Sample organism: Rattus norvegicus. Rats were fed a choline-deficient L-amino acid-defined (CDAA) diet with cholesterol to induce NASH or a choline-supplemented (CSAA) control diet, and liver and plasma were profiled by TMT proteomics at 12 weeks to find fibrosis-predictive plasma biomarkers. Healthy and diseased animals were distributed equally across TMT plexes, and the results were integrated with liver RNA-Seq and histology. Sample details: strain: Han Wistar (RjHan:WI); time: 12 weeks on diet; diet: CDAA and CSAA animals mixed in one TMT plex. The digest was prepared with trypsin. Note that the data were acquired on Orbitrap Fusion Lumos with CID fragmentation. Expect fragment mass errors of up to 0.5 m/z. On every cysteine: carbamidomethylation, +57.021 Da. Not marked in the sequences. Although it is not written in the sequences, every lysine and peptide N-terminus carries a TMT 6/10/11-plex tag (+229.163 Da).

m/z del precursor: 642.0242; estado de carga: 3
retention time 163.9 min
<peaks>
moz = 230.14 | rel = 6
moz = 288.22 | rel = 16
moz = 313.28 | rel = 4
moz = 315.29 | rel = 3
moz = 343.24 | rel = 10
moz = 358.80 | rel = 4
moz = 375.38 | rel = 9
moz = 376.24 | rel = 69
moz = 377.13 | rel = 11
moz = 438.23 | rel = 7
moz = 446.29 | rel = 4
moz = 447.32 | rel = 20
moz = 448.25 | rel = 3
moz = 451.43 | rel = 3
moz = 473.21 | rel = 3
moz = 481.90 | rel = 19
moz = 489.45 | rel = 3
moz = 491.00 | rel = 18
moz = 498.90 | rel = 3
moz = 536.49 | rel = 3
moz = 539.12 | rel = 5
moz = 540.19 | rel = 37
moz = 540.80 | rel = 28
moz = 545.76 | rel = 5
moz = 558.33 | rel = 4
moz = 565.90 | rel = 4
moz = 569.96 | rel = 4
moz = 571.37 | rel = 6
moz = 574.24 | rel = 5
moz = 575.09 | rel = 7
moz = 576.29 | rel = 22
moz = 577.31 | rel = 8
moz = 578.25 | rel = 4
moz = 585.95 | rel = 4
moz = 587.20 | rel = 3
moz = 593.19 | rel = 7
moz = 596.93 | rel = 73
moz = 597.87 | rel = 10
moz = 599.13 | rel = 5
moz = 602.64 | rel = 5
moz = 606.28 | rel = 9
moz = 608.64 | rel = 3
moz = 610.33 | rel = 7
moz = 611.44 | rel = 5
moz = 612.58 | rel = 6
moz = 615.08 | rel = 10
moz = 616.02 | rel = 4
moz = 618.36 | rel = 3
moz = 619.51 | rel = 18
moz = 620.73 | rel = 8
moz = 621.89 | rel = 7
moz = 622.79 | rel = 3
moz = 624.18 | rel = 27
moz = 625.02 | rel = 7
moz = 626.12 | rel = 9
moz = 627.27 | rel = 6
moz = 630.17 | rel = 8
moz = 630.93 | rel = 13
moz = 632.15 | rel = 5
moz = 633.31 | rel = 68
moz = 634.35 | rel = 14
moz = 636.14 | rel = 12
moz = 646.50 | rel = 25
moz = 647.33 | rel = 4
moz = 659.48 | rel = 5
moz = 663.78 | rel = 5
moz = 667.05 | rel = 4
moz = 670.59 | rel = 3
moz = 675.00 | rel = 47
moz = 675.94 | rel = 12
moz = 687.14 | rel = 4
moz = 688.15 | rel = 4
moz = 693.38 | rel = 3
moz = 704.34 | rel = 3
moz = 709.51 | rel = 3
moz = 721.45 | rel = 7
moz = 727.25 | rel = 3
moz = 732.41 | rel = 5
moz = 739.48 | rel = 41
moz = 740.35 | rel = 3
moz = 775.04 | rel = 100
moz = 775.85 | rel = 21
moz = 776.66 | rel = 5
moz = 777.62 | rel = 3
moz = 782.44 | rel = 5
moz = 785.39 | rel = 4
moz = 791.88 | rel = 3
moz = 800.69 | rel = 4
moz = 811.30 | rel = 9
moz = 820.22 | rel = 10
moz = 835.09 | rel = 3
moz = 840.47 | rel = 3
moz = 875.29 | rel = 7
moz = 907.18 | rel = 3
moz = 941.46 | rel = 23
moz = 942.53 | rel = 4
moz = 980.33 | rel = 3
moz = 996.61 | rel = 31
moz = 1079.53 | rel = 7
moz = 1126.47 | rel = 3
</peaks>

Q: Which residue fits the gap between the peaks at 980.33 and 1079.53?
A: Delta = 99.20; match: valine (V) (residue mass 99.07).

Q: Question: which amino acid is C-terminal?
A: Lysine, i.e. K.

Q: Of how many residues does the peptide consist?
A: A total of 14 residues.

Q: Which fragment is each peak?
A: 775.04 b13++ | 596.93 b9++ | 376.24 y1 | 633.31 y4 | 675.00 b11++ | 739.48 b12++ | 540.19 b8++ | 646.50 b10++ | 576.29 y3 | 447.32 y2 | 481.90 b7-H2O++ | 491.00 b7++ | 634.35 y4 13C | 636.14 precursor-H2O+++ | 377.13 y1 13C | 577.31 y3 13C | 721.45 b4 | 1079.53 b8 | 732.41 y5 | 980.33 b7 | 448.25 y2 13C

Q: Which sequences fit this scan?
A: CM[+15.9949]ALSTAVLVGEAK
Reliability: very high

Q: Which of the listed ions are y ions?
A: y1, y2, y3, y4 and y5.

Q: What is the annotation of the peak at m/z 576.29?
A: The ion at m/z 576.29 is y3, corresponding to the last 3 residues (EAK), charge 1+.

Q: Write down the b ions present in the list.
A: b4, b7, b8, b9, b10, b11, b12 and b13.